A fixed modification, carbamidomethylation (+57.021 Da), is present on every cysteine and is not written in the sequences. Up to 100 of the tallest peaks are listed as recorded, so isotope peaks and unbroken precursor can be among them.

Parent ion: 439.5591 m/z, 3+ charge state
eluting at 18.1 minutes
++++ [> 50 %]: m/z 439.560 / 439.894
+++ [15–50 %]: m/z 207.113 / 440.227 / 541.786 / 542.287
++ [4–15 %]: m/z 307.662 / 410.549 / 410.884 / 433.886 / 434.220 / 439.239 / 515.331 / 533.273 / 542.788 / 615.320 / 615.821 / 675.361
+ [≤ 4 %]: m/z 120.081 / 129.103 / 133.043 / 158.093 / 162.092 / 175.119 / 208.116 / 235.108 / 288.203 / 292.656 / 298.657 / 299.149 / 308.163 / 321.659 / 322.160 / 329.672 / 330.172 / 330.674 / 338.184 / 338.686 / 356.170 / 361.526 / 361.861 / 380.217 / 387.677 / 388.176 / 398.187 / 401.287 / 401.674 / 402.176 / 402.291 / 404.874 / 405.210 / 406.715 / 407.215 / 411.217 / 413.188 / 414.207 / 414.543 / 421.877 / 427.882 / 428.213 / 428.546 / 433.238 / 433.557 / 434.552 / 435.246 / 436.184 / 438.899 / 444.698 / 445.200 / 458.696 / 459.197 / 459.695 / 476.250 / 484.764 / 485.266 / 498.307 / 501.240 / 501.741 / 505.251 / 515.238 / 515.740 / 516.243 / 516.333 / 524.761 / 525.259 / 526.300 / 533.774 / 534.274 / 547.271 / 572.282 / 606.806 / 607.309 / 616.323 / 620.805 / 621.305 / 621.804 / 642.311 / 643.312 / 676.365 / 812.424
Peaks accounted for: 175.119 y1, 288.203 y2, 401.287 y3, 515.331 y4, 675.361 y5, 338.184 y5++, 812.424 y6, 406.715 y6++, 484.764 y7++, 541.786 y8++, 361.526 y8+++, 615.320 y9++, 410.549 y9+++, 235.108 b2, 505.251 b4, 642.311 b5, 321.659 b5++, 401.674 b6++, 458.696 b7++, 515.238 b8++, 158.093 y1-NH3, 498.307 y4-NH3, 329.672 y5-NH3++, 476.250 y7-NH3++, 533.273 y8-NH3++, 606.806 y9-NH3++, 207.113 a2, 433.557 prec-H2O+++, 433.886 prec-NH3+++, 439.560 prec+++, 120.081 immonium F, 133.043 immonium C(cam), 208.116 a2 13C, 322.160 b5++ 13C, 338.686 y5++ 13C, 361.861 y8+++ 13C, 402.176 b6++ 13C, 402.291 y3 13C, 407.215 y6++ 13C, 410.884 y9+++ 13C, 411.217 y9+++ 13C2, 434.220 prec-NH3+++ 13C, 434.552 prec-NH3+++ 13C2, 439.894 prec+++ 13C, 440.227 prec+++ 13C2, 459.197 b7++ 13C, 459.695 b7++ 13C2, 485.266 y7++ 13C, 515.740 b8++ 13C, 516.243 b8++ 13C2, 516.333 y4 13C, 533.774 y8-NH3++ 13C, 534.274 y8-NH3++ 13C2, 542.287 y8++ 13C, 542.788 y8++ 13C2, 607.309 y9-NH3++ 13C, 615.821 y9++ 13C, 616.323 y9++ 13C2, 643.312 b5 13C, 676.365 y5 13C
Peptide matches: {"SFNRHCNLIR": 0.99}
Calculated monoisotopic mass: 1315.6568 Da
Error: -1.0 ppm
Intensity explained: 88%
Cleavages seen: 9 of 9
Observed mass: 1315.655 Da

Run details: Conditions of this sample: run type: standard. Fragmented by HCD. Origin: chemical peptide synthesis.